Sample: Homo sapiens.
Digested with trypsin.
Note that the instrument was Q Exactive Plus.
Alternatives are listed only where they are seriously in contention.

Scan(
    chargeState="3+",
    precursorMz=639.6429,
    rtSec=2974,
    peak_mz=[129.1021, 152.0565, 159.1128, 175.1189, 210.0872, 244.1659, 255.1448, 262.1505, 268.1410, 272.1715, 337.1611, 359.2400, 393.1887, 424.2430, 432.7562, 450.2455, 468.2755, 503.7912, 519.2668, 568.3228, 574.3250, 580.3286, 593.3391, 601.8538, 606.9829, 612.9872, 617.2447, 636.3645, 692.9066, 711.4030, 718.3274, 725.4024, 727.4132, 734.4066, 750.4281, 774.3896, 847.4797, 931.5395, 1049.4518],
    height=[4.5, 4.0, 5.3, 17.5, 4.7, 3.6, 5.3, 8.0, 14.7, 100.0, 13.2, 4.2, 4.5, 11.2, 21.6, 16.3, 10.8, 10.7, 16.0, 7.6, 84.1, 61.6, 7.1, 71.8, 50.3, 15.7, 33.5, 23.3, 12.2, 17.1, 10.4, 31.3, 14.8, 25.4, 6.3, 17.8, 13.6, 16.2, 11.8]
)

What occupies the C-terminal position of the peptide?
Arginine, symbol R.

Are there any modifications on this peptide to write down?
Yep: cyclisation to pyroglutamate on the N-terminus, phosphorylation on S3 and phosphorylation on S5.

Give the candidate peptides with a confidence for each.
(pyro)-QRS(ph)LS(ph)PVAAPPLREPR, 0.99

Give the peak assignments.
175.1189 y1; 255.1448 y2-NH3; 268.1410 b2; 272.1715 y2; 337.1611 b3-H3PO4; 424.2430 y7-NH3^2; 432.7562 y7^2; 450.2455 b4-H3PO4; 468.2755 y8^2; 503.7912 y9^2; 593.3391 y11-NH3^2; 601.8538 y11^2; 606.9829 precursor-H3PO4^3; 617.2447 b5-H3PO4; 636.3645 y12-H3PO4^2; 692.9066 y13-H3PO4^2; 750.4281 y6-NH3; 774.3896 b14-H3PO4^2; 847.4797 y7-NH3

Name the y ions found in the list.
y1, y2, y7, y8, y9 and y11.